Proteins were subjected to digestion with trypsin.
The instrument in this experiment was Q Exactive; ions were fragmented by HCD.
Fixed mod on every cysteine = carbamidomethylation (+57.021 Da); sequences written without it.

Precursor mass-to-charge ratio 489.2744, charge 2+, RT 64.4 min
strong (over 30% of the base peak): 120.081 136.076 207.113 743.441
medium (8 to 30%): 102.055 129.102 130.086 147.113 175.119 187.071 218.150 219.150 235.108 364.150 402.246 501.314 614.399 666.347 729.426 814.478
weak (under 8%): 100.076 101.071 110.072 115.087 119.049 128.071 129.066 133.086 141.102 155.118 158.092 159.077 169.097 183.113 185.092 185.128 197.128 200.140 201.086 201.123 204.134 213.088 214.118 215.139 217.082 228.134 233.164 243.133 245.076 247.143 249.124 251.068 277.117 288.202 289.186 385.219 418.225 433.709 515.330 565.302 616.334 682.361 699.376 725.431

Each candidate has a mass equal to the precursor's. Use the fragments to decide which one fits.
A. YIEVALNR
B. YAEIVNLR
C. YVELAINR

The peptide is YAEIVNLR (B).

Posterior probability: 99%
Annotation: 136.076 (Y immonium), 207.113 (a2), 743.441 (y6), 501.314 (y4), 235.108 (b2), 814.478 (y7), 175.119 (y1), 614.399 (y5), 102.055 (E immonium), 402.246 (y3), 364.150 (b3), 215.139 (internal-EI-CO), 200.140 (internal-NL-CO), 725.431 (y6-H2O), 385.219 (y3-NH3), 158.092 (y1-NH3), 201.086 (internal-AE), 288.202 (y2), 243.133 (internal-EI), 228.134 (internal-NL), 214.118 (internal-VN)